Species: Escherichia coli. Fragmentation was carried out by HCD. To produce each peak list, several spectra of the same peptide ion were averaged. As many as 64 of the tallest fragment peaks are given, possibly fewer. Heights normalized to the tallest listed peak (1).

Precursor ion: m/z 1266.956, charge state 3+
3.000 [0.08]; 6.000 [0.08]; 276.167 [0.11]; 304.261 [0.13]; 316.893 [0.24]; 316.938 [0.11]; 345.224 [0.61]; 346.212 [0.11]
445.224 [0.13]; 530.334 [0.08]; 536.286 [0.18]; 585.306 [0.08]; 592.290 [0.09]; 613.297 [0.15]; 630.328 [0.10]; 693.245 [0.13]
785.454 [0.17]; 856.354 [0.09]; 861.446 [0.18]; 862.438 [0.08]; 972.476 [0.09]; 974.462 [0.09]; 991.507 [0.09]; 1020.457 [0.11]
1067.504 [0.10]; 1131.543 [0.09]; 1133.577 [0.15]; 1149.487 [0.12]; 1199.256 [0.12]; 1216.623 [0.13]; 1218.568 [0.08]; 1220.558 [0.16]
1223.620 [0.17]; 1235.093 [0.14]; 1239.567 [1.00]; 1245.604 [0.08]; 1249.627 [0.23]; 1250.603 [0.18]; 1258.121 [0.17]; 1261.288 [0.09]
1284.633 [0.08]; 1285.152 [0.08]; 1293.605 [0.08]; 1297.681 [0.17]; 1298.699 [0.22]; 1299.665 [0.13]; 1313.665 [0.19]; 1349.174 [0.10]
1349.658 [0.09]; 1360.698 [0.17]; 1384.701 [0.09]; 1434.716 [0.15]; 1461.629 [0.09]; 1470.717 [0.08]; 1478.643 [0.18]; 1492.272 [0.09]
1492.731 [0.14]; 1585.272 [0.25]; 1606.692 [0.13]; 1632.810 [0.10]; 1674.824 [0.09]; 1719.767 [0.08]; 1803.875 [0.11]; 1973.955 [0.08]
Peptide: FGPTNIWDTAAGHAVAAAAGAHVHDWQGKPLDYTPR
Match confidence: weak, 60%
Not ruled out: something unlisted (weak, 40%)
Ion assignments: y4 at 536.29; y7 at 861.45; y11 at 1360.70; y24++ at 1284.63; y28++ at 1434.72; y30++ at 1585.27; b6 at 630.33; y31-H2O++ at 1632.81; b6-NH3 at 613.30; b35-H2O++ at 1803.88; precursor-NH3+++ at 1261.29; y7 isotope at 862.44; y24++ isotope at 1285.15